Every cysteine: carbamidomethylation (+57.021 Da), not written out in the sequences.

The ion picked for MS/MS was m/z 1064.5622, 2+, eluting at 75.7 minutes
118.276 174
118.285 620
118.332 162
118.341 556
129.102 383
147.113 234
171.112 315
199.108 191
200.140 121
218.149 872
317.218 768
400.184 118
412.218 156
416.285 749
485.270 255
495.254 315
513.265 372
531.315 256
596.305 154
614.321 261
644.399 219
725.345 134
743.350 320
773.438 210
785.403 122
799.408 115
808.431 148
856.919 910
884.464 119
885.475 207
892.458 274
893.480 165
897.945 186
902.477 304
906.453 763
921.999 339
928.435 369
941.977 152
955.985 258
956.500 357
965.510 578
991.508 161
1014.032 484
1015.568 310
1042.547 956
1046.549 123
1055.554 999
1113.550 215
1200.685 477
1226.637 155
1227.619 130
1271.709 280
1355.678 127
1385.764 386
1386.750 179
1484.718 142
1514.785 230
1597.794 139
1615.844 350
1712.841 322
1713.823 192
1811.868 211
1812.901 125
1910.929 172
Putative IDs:
  TPSGGLTENAGKIEELDVVAK (prob. 99%)
Modified residues: none; Calculated mass: 2127.1059 Da; Bonds covered: 19 of 20; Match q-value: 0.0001; From protein: protein disulfide-isomerase (AXG93_763s1270, A0A176WRD3); Location: 258-278; Measured neutral mass: 2127.110 Da; Order not fixed by the main ion series: G11-K12
Ion assignments:
| m/z | ion |
|---|---|
| 1055.554 | p-H2O++ |
| 856.919 | b_17++ |
| 218.149 | y_2 |
| 317.218 | y_3 |
| 906.453 | b_18++ |
| 416.285 | y_4 |
| 965.510 | y_19++ |
| 1014.032 | y_20++ |
| 1200.685 | y_11 |
| 1385.764 | y_13 |
| 129.102 | y_1-H2O |
| 513.265 | b_6 |
| 928.435 | b_10 |
| 956.500 | y_19-H2O++ |
| 1615.844 | y_15 |
| 921.999 | y_18++ |
| 1712.841 | b_17 |
| 743.350 | b_8 |
| 495.254 | b_6-H2O |
| 171.112 | a_2 |
| 1015.568 | y_9 |
| 902.477 | y_8 |
| 1271.709 | y_12 |
| 614.321 | b_7 |
| 955.985 | b_19++ |
| 531.315 | y_5 |
| 485.270 | a_6 |
| 147.113 | y_1 |
| 1514.785 | y_14 |
| 644.399 | y_6 |
| 1113.550 | b_12 |
| 773.438 | y_7 |
| 199.108 | b_2 |
| 897.945 | b_18-NH3++ |
| 893.480 | y_17++ |
| 991.508 | b_20++ |
| 412.218 | internal-PSGGL |
| 1226.637 | b_13 |
| 596.305 | b_7-H2O |
| 808.431 | y_15++ |
| 1484.718 | b_15 |
| 1597.794 | b_16 |
| 725.345 | b_8-H2O |
| 1355.678 | b_14 |
| 200.140 | y_2-H2O |
| 884.464 | y_8-H2O |
| 400.184 | b_5 |
| 799.408 | b_16++ |

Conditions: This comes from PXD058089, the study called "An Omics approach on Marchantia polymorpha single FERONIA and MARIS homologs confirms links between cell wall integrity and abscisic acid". The sample material stems from Marchantia polymorpha. The sample: run type: fraction series; material: thallus with rhizoids; pooled conditions: Tak-1, Tak-2, Mpfer-1, Mpmri-1; extract: strong cation exchange fractionation; fraction: SCX fraction 6. Enzymatic digestion was performed using trypsin. Fragmentation: HCD; instrument: Q Exactive Plus.